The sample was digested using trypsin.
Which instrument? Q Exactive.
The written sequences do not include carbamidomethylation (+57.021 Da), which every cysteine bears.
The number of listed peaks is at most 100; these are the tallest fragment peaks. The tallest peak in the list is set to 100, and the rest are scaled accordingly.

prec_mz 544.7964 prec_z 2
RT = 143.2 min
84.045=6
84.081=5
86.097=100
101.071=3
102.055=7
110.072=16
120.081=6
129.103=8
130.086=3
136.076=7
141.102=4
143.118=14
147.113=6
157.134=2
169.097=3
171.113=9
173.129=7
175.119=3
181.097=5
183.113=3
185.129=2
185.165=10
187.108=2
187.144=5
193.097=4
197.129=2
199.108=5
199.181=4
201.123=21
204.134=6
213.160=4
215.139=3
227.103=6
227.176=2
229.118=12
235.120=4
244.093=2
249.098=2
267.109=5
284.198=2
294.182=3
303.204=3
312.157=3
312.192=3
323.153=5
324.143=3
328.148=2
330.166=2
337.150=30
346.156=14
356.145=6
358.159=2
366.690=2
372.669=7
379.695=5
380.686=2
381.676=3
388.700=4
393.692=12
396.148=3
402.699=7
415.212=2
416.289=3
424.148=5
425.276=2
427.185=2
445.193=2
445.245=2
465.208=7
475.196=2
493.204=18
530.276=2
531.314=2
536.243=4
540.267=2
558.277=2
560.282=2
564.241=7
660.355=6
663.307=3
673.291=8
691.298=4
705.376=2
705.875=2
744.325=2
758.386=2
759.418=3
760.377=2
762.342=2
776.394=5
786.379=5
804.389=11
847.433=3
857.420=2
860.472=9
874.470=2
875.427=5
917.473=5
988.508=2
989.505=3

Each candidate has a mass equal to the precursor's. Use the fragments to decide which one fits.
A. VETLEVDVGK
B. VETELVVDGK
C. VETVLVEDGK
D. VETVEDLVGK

Answer: D, VETVEDLVGK. How many b and y ions does each candidate match? 9 for A, 7 for B, 8 for C and 13 for D.

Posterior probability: 99%
Peak assignments: E-H2O immonium 84.05, K-NH3 immonium 84.08, L/I immonium 86.10, E immonium 102.06, y1-H2O 129.10, y1-NH3 130.09, y1 147.11, y2-NH3 187.11, a2 201.12, y2 204.13, b2 229.12, y3 303.20, b3-H2O 312.16, b3 330.17, int. EDL 358.16, y4 416.29, int. TVED 445.19, y5 531.31, b5-H2O 540.27, b5 558.28, y6 660.36, y7 759.42, b7 786.38, y8 860.47, y9 989.51